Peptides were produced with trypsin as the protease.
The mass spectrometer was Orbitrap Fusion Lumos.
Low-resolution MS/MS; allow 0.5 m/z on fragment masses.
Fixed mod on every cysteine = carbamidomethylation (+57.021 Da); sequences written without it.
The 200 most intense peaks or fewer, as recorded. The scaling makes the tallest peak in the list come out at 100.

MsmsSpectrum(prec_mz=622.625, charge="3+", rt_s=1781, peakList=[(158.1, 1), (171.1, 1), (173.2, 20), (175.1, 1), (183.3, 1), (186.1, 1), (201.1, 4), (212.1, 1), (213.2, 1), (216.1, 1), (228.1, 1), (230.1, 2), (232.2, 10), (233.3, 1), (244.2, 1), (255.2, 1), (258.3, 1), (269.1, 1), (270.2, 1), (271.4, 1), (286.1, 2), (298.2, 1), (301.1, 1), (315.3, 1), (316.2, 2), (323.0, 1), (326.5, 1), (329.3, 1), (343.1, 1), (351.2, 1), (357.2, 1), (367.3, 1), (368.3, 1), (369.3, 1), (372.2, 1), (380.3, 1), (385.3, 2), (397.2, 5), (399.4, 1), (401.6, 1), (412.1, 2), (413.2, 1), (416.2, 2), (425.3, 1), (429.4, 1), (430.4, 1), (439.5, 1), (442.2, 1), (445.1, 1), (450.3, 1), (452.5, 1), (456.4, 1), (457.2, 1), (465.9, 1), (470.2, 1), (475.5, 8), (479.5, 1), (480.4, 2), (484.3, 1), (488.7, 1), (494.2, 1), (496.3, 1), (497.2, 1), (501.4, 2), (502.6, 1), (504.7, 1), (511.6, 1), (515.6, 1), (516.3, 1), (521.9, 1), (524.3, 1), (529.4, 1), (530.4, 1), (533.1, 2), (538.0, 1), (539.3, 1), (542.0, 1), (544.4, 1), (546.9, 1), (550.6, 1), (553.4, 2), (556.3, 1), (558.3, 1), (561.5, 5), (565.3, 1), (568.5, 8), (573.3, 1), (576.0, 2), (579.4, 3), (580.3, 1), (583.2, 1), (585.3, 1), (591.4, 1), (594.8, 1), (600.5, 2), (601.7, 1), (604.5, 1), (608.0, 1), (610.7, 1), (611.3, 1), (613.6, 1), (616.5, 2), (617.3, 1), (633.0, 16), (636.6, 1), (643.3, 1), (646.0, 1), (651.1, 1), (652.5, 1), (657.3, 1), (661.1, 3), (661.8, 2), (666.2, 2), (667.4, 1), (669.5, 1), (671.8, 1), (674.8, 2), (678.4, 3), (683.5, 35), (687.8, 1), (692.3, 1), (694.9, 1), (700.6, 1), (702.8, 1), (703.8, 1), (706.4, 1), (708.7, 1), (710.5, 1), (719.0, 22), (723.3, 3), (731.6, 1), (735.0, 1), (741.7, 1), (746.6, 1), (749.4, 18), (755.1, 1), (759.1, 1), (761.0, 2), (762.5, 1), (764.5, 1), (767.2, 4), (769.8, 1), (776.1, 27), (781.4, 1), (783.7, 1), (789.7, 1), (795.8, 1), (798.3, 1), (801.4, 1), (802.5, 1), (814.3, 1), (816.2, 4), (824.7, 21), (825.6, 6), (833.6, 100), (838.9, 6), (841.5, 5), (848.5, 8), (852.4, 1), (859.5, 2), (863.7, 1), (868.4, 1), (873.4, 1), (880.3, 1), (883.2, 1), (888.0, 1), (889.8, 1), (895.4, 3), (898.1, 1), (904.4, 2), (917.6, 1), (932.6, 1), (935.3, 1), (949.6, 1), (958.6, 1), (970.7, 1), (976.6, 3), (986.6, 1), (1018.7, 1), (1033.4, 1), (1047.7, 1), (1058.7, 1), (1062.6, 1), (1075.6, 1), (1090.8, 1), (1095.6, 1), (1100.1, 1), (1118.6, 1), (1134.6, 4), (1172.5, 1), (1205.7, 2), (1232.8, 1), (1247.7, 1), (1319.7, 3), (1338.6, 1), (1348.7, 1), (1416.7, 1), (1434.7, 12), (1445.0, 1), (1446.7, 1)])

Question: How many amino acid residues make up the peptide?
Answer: Peptide length = 17 residues.

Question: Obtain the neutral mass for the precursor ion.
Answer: (m/z − 1.00728) × 3 = 1864.853 Da.

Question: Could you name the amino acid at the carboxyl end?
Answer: The residue is arginine (R).

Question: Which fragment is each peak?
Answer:
  173.2 a2
  201.1 b2
  232.2 y2
  475.5 y8^2+
  501.4 b5
  568.5 y10^2+
  633.0 y11^2+
  683.5 y12^2+
  719.0 y13^2+
  776.1 y14^2+
  824.7 y15-H2O^2+ or y15-NH3^2+
  833.6 y15^2+

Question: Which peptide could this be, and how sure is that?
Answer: SIDNATEADAVREFDGR
Reliability: 99%

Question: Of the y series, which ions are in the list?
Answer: y2, y8, y10, y11, y12, y13, y14 and y15.

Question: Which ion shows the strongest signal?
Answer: That's y15^2+ at m/z 833.6, in other words the last 15 residues (DNATEADAVREFDGR), charge 2+.

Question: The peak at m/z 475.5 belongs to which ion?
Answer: Peak m/z 475.5 -> y8^2+: the last 8 residues (AVREFDGR), charge 2+.